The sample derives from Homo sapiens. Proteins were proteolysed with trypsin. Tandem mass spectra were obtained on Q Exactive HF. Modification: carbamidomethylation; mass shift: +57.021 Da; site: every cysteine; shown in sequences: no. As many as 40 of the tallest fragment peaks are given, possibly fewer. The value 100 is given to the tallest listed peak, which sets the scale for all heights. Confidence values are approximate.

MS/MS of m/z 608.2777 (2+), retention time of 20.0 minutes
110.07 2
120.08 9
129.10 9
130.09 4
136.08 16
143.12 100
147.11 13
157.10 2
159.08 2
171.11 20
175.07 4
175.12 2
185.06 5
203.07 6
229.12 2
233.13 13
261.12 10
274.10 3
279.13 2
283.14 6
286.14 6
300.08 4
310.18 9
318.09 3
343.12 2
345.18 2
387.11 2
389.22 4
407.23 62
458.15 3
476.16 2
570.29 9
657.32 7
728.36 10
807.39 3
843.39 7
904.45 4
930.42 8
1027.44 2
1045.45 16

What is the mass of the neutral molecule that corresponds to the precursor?
The neutral mass is 1214.541 Da, from (m/z − 1.00728) × 2.

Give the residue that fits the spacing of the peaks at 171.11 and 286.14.
The gap amounts to 115.03; the matching residue is aspartate (D) at residue mass 115.03.

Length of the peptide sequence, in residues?
11 residues in total.

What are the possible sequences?
1. GIDSDASYPYK (prob. 99%)

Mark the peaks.
  129.10 y1-H2O
  130.09 y1-NH3
  136.08 imm(Y)
  143.12 a2
  147.11 y1
  159.08 int. AS
  171.11 b2
  175.07 int. DS-CO
  185.06 int. DS-H2O
  203.07 int. DS
  229.12 int. ID
  233.13 int. YP-CO
  261.12 int. YP
  274.10 int. SDA
  286.14 b3
  300.08 int. DSD-H2O
  310.18 y2
  318.09 int. DSD
  389.22 y3-H2O
  407.23 y3
  570.29 y4
  657.32 y5
  728.36 y6
  843.39 y7
  930.42 y8
  1027.44 y9-H2O
  1045.45 y9